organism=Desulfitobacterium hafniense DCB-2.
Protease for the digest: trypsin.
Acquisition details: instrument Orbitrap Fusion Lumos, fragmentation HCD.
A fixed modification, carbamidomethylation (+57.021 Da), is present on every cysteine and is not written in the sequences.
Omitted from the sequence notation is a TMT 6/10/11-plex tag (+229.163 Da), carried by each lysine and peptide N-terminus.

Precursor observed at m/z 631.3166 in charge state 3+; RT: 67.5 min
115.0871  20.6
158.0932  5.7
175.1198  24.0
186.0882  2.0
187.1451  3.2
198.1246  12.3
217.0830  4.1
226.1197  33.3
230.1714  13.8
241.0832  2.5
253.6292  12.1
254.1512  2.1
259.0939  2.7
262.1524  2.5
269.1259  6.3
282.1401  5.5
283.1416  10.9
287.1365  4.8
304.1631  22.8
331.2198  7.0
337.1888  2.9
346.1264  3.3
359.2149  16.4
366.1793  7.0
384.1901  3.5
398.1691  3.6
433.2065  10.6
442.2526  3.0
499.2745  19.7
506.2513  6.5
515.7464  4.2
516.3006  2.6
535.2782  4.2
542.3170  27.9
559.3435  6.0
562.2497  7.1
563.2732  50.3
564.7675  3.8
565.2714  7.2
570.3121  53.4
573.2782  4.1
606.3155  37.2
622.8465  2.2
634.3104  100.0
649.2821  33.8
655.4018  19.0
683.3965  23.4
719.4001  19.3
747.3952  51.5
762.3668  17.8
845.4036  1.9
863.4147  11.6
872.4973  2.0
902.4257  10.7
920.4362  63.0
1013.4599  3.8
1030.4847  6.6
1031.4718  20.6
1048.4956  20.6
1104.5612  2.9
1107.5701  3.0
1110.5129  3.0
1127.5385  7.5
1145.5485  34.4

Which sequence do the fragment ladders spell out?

The precursor ion at m/z 631.3166 carries charge 3+, so its neutral mass is 1890.928 Da.

y ladder (C-terminus first), start = water + proton (19.018):
y1 175.1198: +156.1020 = R
y2 304.1631: +129.0433 = E
y3 433.2065: +129.0434 = E
y4 562.2497: +129.0432 = E
y5 649.2821: +87.0324 = S
y6 762.3668: +113.0847 = L/I
y7 863.4147: +101.0479 = T
y8 920.4362: +57.0215 = G
y9 1048.4956: +128.0594 = Q
y10 1145.5485: +97.0529 = P
Remaining mass between the last y ion and MH+: 746.39 = a gap, not read here

From a start of one proton (1.007), the b ions read from the N-terminal end:
b1 359.2149: +358.2076 = E with the terminal +229.16
b2 506.2513: +147.0364 = M(+15.99)
b3 563.2732: +57.0219 = G
b4 634.3104: +71.0372 = A
b5 747.3952: +113.0848 = L/I

The spectrum is assigned to EM(+15.99)GAIPQGTLSEEER, calculated mass 1890.920 Da. Note that the steps do not separate L from I.

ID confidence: 99%
Peak annotations: {"158.0932": "y1-NH3", "175.1198": "y1", "186.0882": "int. QG", "198.1246": "int. PQ-CO", "217.0830": "int. SE", "226.1197": "int. PQ", "230.1714": "whole tag", "241.0832": "int. EE-H2O", "259.0939": "int. EE", "283.1416": "int. PQG", "287.1365": "y2-NH3", "304.1631": "y2", "331.2198": "a1", "346.1264": "int. SEE", "359.2149": "b1", "384.1901": "int. PQGT", "433.2065": "y3", "442.2526": "b2-CH4SO", "499.2745": "b3-CH4SO", "506.2513": "b2", "515.7464": "y9-H2O 2+", "535.2782": "a3", "562.2497": "y4", "563.2732": "b3", "564.7675": "y10-NH3 2+", "570.3121": "b4-CH4SO", "573.2782": "y10 2+", "606.3155": "a4", "634.3104": "b4", "649.2821": "y5", "683.3965": "b5-CH4SO", "719.4001": "a5", "747.3952": "b5", "762.3668": "y6", "845.4036": "y7-H2O", "863.4147": "y7", "902.4257": "y8-H2O", "920.4362": "y8", "1030.4847": "y9-H2O", "1031.4718": "y9-NH3", "1048.4956": "y9", "1127.5385": "y10-H2O", "1145.5485": "y10"}